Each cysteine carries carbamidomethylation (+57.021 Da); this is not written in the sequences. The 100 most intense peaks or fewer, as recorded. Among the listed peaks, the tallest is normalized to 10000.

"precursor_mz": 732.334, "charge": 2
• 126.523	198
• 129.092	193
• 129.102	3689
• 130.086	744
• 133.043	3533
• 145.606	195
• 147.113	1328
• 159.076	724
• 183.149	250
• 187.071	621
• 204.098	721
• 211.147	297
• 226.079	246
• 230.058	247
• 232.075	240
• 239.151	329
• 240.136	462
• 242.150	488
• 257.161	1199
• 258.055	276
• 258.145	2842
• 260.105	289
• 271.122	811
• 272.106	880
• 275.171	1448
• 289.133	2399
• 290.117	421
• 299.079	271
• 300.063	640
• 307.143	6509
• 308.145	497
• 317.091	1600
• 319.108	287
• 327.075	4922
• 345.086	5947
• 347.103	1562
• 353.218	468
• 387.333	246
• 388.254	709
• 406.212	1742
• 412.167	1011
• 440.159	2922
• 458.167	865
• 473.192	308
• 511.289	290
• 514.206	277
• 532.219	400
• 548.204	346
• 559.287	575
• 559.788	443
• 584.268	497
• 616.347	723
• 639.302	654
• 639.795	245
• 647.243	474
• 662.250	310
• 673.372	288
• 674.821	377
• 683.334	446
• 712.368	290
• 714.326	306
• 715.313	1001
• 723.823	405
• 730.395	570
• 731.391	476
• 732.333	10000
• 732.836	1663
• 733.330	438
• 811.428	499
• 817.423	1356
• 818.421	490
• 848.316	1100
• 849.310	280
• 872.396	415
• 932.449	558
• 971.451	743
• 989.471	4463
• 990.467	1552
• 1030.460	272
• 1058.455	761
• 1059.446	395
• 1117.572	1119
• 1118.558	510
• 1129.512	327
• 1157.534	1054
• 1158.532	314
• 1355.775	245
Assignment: DACKGDSGGPLVCK (0.99)
Mods: only the fixed ones | Molecular formula: C58H98N18O22S2 | Share of listed intensity explained: 60% | Backbone bonds with an ion: 13 of 13 | From protein: Plasma kallikrein (KLKB1, P03952) | Organism: Homo sapiens | Observed mass: 1462.653 Da
Labelled peaks:
y1+ 147.11
y2+ 307.14
y3+ 406.21
y5+ 616.35
y6+ 673.37
y7+ 730.40
y8+ 817.42
y9+ 932.45
y10+ 989.47
y11+ 1117.57
y11++ 559.29
y12++ 639.30
y13++ 674.82
b2+ 187.07
b3+ 347.10
b5+ 532.22
b6+ 647.24
b9+ 848.32
b10++ 473.19
b11+ 1058.46
b12+ 1157.53
y1-H2O+ 129.10
y1-NH3+ 130.09
y2-H2O+ 289.13
y2-NH3+ 290.12
y10-H2O+ 971.45
b4-NH3+ 458.17
b5-H2O+ 514.21
a2+ 159.08
a3+ 319.11
a11+ 1030.46
precursor-NH3++ 723.82
precursor++ 732.33
AC internal 232.08
VC internal 260.11
immonium C(cam) 133.04
y2+ iso1 308.15
y11++ iso1 559.79
precursor++ iso1 732.84
y8+ iso1 818.42
y10+ iso1 990.47
b12+ iso1 1158.53

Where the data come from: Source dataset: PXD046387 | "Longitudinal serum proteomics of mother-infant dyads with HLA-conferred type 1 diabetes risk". Sample source (organism): Homo sapiens. Sample details: material: serum; clinical group: HLA-conferred type 1 diabetes risk; time: time of delivery. Proteins were subjected to digestion with trypsin. The instrument in this experiment was Q Exactive HF; ions were fragmented by HCD.